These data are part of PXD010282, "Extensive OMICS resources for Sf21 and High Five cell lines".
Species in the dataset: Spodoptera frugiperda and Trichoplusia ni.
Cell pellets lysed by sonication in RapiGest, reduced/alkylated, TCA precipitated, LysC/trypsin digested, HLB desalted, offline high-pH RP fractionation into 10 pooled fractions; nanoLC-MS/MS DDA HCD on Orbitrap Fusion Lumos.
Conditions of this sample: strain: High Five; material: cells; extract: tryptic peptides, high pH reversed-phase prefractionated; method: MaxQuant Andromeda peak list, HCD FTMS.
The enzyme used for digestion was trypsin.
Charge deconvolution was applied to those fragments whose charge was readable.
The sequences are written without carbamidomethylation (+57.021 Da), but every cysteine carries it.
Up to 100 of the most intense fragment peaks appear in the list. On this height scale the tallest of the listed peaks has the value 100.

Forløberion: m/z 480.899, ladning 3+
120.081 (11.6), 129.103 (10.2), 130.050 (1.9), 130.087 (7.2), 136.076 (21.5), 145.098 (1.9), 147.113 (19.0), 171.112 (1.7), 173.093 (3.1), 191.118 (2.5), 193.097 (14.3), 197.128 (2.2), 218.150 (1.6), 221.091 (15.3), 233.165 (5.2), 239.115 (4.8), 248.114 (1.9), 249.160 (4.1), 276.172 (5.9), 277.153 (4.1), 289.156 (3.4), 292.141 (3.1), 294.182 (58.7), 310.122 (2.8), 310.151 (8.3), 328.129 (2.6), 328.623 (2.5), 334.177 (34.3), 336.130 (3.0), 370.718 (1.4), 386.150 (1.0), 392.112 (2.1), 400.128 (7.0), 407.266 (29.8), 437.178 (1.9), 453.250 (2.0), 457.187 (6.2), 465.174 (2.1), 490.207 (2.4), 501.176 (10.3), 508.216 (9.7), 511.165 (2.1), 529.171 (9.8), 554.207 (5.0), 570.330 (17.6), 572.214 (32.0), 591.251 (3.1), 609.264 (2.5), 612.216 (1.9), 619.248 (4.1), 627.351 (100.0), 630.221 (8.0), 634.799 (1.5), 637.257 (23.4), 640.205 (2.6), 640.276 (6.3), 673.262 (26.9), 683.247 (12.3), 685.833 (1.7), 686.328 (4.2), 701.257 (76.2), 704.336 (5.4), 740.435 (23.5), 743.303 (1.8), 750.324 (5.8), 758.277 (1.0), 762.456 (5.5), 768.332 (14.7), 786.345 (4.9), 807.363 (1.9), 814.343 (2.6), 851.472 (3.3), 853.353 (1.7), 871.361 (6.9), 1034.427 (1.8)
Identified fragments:
y(1) +K 147.113
y(2) +F 294.182
y(3) +L 407.266
y(4) +Y 570.330
y(5) +G 627.351
y(6) +L 740.435
y(6)++ 370.718
y(10)++ 634.799
b(2) +AT 173.093
b(3) +H 310.151
b(4) +M[Oxidation] 457.187
b(5) +D 572.214
b(6) +E 701.257
b(7) +L 814.343
b(8) +G 871.361
b(9) +Y 1034.427
y(1)-H2O 129.103
y(1)-NH3 130.087
y(2)-H2O 276.172
y(2)-NH3 277.153
y(7)-H2O 851.472
b(3)-H2O 292.141
b(5)-CH4SO 508.216
b(5)-H2O 554.207
b(6)-CH4SO 637.257
b(6)-H2O 683.247
b(8)-CH4SO 807.363
b(8)-H2O 853.353
a(2) 145.098
a(6) 673.262
a(7) 786.345
internal-LG 171.112
internal-GY-CO 193.097
internal-GY 221.091
internal-TH 239.115
internal-LGY 334.177
internal-THM[Oxidation] 386.150
internal-M[Oxidation]DE 392.112
internal-HM[Oxidation]D 400.128
internal-THM[Oxidation]D 501.176
internal-HM[Oxidation]DE 529.171
F immonium 120.081
Y immonium 136.076
Likeliest peptide: ATHM[Oxidation]DELGYLFK
Assignment confidence: 99%
Competing matches: n/a
Formula: C65H97N15O20S
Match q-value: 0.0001
Source protein: Juvenile hormone esterase-like isoform X1 (LOC113498447, A0A7E5W0T6)
Residues: 443-454
Species: Trichoplusia ni
Neutral mass: 1439.675 Da